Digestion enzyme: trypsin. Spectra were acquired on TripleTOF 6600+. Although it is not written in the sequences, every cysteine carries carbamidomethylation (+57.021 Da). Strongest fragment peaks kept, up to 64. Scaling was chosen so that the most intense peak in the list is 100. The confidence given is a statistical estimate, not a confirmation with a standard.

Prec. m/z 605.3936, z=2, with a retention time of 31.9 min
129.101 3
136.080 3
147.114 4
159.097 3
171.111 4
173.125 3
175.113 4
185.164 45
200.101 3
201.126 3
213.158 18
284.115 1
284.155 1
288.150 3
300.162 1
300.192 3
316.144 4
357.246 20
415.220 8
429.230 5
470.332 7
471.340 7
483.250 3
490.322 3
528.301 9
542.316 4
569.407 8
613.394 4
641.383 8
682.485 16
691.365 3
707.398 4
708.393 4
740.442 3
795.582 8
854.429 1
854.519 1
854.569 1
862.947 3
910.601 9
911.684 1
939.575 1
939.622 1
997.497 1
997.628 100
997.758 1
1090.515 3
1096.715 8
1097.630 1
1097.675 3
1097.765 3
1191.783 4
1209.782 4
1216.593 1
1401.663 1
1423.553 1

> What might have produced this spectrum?
LVSDILVLPIK (99%)

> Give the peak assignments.
997.63 y9 | 185.16 a2 | 357.25 y3 | 213.16 b2 | 682.49 y6 | 910.60 y8 | 528.30 b5 | 641.38 b6 | 795.58 y7 | 415.22 b4 | 569.41 y5 | 1096.72 y10 | 470.33 y4 | 147.11 y1 | 613.39 a6 | 1209.78 p | 129.10 y1-H2O | 300.19 b3 | 490.32 y9-H2O(2+) | 740.44 b7